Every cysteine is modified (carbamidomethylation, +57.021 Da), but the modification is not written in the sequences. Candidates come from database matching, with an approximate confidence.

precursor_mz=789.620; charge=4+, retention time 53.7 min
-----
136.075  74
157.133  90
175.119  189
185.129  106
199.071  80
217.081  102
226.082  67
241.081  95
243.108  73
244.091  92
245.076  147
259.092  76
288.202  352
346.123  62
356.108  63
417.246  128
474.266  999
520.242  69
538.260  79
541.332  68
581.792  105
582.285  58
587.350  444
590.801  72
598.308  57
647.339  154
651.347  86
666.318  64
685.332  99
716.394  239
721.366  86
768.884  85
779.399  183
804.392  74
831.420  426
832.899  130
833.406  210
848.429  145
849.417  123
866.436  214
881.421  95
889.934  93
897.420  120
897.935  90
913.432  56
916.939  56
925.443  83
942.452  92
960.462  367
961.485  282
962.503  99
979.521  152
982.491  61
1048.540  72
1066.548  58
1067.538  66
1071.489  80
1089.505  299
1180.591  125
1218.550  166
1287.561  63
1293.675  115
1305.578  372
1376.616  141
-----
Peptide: IAESHLQSISNLNENQASEEEDELGELR at M+1
Assignment confidence: 55%
Next best: IAESHLQSISNLNEN[+0.9840]QASEEEDELGELR (confidence 20%); IAESHLQSISNLNENQ[+0.9840]ASEEEDELGELR (confidence 10%)
Protein's organism: Homo sapiens | Neutral mass: 3154.451 Da (M+1 peak)
Identified fragments (best match):
  157.133 a2
  175.119 y1
  185.129 b2
  199.071 int. ES-H2O
  217.081 int. ES
  226.082 int. NE-H2O
  241.081 int. EE-H2O
  243.108 int. NQ
  244.091 int. NE
  245.076 int. ED
  259.092 int. EE
  288.202 y2
  346.123 int. SEE
  417.246 y3
  474.266 y4
  538.260 b5
  581.792 b11-H2O++
  582.285 b11-NH3++
  587.350 y5
  590.801 b11++
  647.339 b12++
  651.347 b6
  716.394 y6
  768.884 b14++
  779.399 b7
  831.420 y7
  848.429 b8-H2O
  849.417 b8-NH3
  866.436 b8
  881.421 b16-NH3++
  889.934 b16++
  916.939 b17-NH3++
  942.452 y8-H2O
  960.462 y8
  962.503 b9-NH3
  979.521 b9
  1048.540 b10-H2O
  1066.548 b10
  1071.489 y9-H2O
  1089.505 y9
  1180.591 b11
  1218.550 y10
  1287.561 y11-H2O
  1293.675 b12
  1305.578 y11
  1376.616 y12

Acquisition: Taxon: Homo sapiens. Protease for the digest: trypsin. Ion dissociation was performed by HCD.